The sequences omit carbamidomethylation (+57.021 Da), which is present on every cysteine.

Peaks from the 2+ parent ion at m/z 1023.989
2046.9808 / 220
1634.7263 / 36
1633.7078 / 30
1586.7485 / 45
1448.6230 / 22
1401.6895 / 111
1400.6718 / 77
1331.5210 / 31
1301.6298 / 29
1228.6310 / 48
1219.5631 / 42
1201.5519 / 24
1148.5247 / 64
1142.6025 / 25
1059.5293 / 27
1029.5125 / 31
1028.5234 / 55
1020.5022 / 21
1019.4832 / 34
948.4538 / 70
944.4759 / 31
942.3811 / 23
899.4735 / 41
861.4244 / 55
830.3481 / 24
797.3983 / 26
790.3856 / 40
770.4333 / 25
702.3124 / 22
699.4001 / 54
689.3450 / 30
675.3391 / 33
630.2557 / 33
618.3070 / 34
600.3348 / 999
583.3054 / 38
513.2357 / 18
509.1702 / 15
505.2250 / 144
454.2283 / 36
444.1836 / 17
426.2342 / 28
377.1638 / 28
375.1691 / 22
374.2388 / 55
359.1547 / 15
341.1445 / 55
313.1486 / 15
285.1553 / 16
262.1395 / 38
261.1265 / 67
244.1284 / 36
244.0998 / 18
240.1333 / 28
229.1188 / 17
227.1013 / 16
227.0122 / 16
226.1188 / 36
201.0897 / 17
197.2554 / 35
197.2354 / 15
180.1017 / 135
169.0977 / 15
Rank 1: LM[Oxidation]NSGQGDSLEEAVPENLK, 99%
Chemical formula: C84H139N23O34S
Intensity explained: 48%
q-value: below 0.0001
Protein's organism: Sordaria macrospora
Measured neutral mass: 2045.963 Da
Order not shown by the fragments: L1-M2, S4-Q6, G7-D8, S9-L10, P15-E16, N17-K19
Matched peaks: 374.2388: y3, 600.3348: y5, 699.4001: y6, 770.4333: y7, 899.4735: y8, 1028.5234: y9, 1228.6310: y11, 1400.6718: y13, 261.1265: b2, 375.1691: b3, 583.3054: y5-NH3, 444.1836: b4-H2O, 630.2557: b6-NH3, 1331.5210: b13-NH3, 227.1013: int. PE, 341.1445: int. PEN, 454.2283: int. PENL

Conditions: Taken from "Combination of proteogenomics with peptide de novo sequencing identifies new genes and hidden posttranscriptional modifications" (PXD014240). The sample was prepared from Sordaria macrospora. Sample conditions: strain: R19027 (wild type); genotype: wild type; genome: PRJNA391581; material: mycelium; time: 7 days; medium: BMM liquid medium; method: trypsin digestion, pH 8. Peptides were produced with trypsin as the protease.